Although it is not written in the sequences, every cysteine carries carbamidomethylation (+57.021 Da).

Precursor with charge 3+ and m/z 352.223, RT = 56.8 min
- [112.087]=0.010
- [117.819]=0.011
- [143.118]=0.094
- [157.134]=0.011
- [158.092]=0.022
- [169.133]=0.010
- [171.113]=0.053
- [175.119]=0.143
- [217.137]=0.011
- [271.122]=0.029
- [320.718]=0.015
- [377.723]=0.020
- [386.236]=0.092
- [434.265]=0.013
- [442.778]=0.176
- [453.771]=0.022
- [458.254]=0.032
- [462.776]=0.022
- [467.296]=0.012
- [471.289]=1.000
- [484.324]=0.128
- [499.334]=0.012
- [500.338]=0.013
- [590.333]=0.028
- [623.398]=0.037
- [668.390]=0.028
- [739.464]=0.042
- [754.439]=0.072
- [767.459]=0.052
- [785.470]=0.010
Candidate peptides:
1. LGLMRPLVR, probability 0.99
Monoisotopic mass: 1053.6481 Da | Cleavages seen: 7 of 8 | From protein: Elongation factor 3 (A0A0F7SH72) | Species: Phaffia rhodozyma | Residues the ladder does not order: L7-V8
Peaks accounted for: y1 175.119 | y4 484.324 | y5++ 320.718 | y6++ 386.236 | y7++ 442.778 | y8++ 471.289 | b2 171.113 | b6 668.390 | y1-NH3 158.092 | y4-NH3 467.296 | y5-NH3 623.398 | y6-NH3 754.439 | y6-NH3++ 377.723 | y7-NH3++ 434.265 | y8-NH3++ 462.776 | a2 143.118 | int(GLMR) 458.254 | Imm-R-NH3 112.087

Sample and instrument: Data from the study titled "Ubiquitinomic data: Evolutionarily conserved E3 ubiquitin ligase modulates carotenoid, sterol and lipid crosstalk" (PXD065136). Derived from Phaffia rhodozyma. Protease used: trypsin. Note that the data were acquired on Q Exactive HF-X with HCD fragmentation.